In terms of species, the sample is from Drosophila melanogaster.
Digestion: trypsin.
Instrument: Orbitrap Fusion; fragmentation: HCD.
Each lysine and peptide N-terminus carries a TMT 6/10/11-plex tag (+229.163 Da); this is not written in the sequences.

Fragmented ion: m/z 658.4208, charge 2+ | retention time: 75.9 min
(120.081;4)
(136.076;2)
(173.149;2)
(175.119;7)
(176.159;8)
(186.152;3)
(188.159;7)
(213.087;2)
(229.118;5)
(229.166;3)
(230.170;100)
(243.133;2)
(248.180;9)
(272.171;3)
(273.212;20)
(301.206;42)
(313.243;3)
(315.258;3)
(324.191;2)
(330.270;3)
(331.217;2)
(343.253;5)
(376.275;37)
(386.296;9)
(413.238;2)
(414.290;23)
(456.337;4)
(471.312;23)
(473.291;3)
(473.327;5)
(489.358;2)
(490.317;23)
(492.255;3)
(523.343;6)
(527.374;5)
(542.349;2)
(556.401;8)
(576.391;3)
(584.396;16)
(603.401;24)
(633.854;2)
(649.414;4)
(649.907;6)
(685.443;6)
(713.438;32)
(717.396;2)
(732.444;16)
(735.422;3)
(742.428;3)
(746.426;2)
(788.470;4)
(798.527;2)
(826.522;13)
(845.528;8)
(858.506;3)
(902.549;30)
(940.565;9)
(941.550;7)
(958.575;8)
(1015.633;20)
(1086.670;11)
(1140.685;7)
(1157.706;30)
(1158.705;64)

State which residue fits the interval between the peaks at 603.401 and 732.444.
The observed gap, 129.043, agrees with the residue mass of glutamate (E), 129.043.

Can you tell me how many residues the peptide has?
A total of 8 residues.

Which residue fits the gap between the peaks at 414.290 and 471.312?
The peaks are 57.022 apart, matching glycine (G) with residue mass 57.021.

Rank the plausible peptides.
ALGLELNK (confidence 0.99)

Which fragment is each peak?
376.275 y1 | 490.317 y2 | 603.401 y3 | 732.444 y4 | 845.528 y5 | 902.549 y6 | 1015.633 y7 | 301.206 b1 | 414.290 b2 | 471.312 b3 | 584.396 b4 | 713.438 b5 | 826.522 b6 | 940.565 b7 | 473.291 y2-NH3 | 273.212 a1 | 386.296 a2 | 556.401 a4 | 685.443 a5 | 798.527 a6 | 649.414 p-H2O(2+) | 649.907 p-NH3(2+) | 243.133 internal-LE | 413.238 internal-LGLE | 230.170 intact tag

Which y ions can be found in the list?
y1, y2, y3, y4, y5, y6 and y7.

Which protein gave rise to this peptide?
Glutathione S-transferase D2 (GstD2, Q9VG98), residues 21 to 28; it is shared, with other genes numbering 4.